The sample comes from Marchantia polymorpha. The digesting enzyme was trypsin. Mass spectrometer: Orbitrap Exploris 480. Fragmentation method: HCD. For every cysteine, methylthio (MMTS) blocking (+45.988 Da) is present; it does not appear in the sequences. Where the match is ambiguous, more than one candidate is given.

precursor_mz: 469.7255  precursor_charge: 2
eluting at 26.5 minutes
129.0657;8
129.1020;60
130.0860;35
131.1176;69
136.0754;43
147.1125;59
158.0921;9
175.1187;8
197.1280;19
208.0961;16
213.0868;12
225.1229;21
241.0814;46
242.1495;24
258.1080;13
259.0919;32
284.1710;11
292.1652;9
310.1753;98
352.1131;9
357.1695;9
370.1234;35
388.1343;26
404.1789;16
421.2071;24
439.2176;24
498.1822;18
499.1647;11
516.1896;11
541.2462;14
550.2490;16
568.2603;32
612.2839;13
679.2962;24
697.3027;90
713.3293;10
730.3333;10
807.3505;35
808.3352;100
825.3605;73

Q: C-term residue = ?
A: The residue is lysine (K).

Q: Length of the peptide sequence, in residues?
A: 7 amino acid residues.

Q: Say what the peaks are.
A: 147.11: y1; 310.18: y2; 439.22: y3; 568.26: y4; 697.30: y5; 825.36: y6; 242.15: b2; 129.10: y1-H2O; 130.09: y1-NH3; 292.17: y2-H2O; 421.21: y3-H2O; 550.25: y4-H2O; 679.30: y5-H2O; 807.35: y6-H2O; 808.34: y6-NH3; 404.18: y6-H2O++; 225.12: b2-NH3; 241.08: int EE-H2O; 258.11: int QE; 259.09: int EE; 370.12: int EEE-H2O; 388.13: int EEE; 516.19: int QEEE; 136.08: imm Y

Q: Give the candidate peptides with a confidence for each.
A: IQEEEYK, confident, 99%

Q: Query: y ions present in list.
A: y1, y2, y3, y4, y5 and y6.

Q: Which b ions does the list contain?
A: b2.

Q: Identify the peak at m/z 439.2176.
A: The signal at m/z 439.2176 is annotated y3: the last 3 residues (EYK), charge 1+.

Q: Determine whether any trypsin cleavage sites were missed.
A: It has none.